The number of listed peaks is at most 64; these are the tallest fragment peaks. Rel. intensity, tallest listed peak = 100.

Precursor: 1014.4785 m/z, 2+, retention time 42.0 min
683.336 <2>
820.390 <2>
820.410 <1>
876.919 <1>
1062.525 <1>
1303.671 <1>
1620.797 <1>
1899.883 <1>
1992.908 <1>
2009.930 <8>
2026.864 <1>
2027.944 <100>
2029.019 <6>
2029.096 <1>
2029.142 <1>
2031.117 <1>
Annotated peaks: 683.336 is y5, 820.390 is y6, 1062.525 is y8, 1303.671 is y10, 1620.797 is y13
Peptide matches:
* QFMTSEQLLEHWQGHR picked at isotope +1 (30%)
* Q(deam)FMTSEQLLEHWQGHR (20%)
* QFMTSEQ(deam)LLEHWQGHR (10%)
* other (40%)
Neutral mass: 2026.942 Da (M+1 peak)

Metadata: Material from Chryseobacterium nematophagum was analysed. Recorded for this sample: material: culture supernatant (secreted proteins); time: overnight culture; extract: TCA precipitation. Proteins were digested with trypsin. Note that the instrument was timsTOF HT.